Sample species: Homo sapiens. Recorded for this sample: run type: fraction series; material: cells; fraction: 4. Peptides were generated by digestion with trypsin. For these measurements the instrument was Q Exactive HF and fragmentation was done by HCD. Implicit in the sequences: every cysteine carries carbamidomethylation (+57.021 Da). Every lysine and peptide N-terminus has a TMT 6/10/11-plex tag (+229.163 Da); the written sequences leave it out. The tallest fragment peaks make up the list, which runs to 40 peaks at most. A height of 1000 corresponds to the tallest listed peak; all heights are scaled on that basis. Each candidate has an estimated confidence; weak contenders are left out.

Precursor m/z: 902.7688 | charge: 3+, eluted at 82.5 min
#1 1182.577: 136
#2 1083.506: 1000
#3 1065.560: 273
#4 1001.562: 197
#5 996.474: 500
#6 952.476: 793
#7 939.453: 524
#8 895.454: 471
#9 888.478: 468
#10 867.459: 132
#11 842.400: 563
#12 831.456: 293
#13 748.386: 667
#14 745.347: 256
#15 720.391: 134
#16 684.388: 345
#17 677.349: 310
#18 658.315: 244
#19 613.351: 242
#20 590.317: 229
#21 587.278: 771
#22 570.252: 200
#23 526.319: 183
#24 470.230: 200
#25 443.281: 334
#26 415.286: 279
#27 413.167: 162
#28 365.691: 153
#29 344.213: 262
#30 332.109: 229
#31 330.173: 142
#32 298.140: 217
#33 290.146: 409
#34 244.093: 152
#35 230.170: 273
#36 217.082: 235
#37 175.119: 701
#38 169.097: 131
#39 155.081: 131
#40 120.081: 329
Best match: NVM(ox)SAFGLTDDQVSGPPSAPAEDR (0.99)
PTMs: oxidation on M3
Precursor mass error: +1.5 ppm
Matched intensity: 98%
Cleavages seen: 18 of 23
Protein match: Protein TFG (TFG, Q92734)
Order not fixed by the main ion series: T9-Q12, P20-E22
Assigned peaks: F immonium at 120.081, internal-GP at 155.081, internal-AP at 169.097, y1 at 175.119, internal-TD at 217.082, intact tag at 230.170, internal-DQ at 244.093, y2 at 290.146, internal-PAE at 298.140, internal-TDD at 332.109, b1 at 344.213, internal-PAED at 413.167, a2 at 415.286, b2 at 443.281, y9²⁺ at 470.230, b3-CH4SO at 526.319, y5-NH3 at 570.252, y5 at 587.278, b3 at 590.317, b4-CH4SO at 613.351, y6 at 658.315, b4 at 677.349, b5-CH4SO at 684.388, a5 at 720.391, y7 at 745.347, b5 at 748.386, b6-CH4SO at 831.456, y8 at 842.400, a6 at 867.459, b7-CH4SO at 888.478, b6 at 895.454, y9 at 939.453, b7 at 952.476, y10 at 996.474, b8-CH4SO at 1001.562, b8 at 1065.560, y11 at 1083.506, y12 at 1182.577